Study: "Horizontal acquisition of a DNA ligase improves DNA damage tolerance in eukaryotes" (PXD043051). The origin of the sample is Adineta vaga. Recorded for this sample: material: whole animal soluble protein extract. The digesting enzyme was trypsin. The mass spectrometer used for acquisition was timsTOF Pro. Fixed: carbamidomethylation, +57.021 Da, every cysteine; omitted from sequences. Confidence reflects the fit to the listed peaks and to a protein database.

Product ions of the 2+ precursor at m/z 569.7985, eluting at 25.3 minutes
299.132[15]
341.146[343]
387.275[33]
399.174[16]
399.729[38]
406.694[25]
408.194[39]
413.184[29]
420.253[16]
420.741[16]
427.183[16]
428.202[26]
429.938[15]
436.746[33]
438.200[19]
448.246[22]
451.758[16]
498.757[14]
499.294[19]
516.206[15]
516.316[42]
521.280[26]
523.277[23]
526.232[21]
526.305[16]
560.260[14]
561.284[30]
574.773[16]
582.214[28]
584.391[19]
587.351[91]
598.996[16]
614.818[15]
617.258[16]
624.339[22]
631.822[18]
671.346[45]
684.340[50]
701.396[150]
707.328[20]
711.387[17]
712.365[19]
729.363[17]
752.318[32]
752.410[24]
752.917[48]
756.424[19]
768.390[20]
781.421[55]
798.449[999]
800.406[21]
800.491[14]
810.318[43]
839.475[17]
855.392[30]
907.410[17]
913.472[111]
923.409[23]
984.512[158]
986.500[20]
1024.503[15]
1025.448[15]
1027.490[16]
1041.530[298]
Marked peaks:
* 798.449 = y7
* 341.146 = b4
* 1041.530 = y10
* 984.512 = y9
* 701.396 = y6
* 913.472 = y8
* 587.351 = y5
* 781.421 = y7-NH3
* 516.316 = y4
* 399.729 = y7(2+)
* 387.275 = y3
* 752.318 = b8
* 561.284 = precursor-NH3(2+)
* 624.339 = int(PNAELV)
* 438.200 = b5
* 499.294 = y4-NH3
* 1024.503 = y10-NH3
Sequences that fit: {"PGADPNAELVR": "99%"}
PTMs: none
Mass error: +4.0 ppm
Bonds covered: 8 of 10
Observed mass: 1137.582 Da
Order not fixed by the main ion series: L9-R11